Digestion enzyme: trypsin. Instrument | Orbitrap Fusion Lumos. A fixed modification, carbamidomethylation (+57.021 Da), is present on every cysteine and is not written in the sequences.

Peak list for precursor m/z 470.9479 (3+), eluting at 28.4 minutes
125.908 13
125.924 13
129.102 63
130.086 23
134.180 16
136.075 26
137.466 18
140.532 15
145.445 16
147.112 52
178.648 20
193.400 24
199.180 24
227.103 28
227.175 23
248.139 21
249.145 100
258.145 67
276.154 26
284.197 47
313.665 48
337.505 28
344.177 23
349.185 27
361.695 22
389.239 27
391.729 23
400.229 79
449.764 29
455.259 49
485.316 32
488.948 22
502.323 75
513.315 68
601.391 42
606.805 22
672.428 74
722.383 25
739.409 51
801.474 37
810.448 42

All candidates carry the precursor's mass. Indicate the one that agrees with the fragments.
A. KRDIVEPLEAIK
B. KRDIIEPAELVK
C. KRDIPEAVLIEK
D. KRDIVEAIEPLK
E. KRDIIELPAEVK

Result: C, KRDIPEAVLIEK. How many b and y ions does each candidate match? 4 for A, 4 for B, 13 for C, 4 for D and 4 for E.

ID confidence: 99%
Annotated peaks:
129.102  y1-H2O
130.086  y1-NH3
147.112  y1
199.180  LI-CO internal
227.103  PE internal
227.175  LI internal
258.145  y2-H2O
276.154  y2
284.197  AVL internal
361.695  b6-NH3 2+
389.239  y3
400.229  b3
449.764  y8 2+
455.259  b8 2+
485.316  a4
502.323  y4
513.315  b4
601.391  y5
672.428  y6
722.383  b6-NH3
739.409  b6
801.474  y7
810.448  b7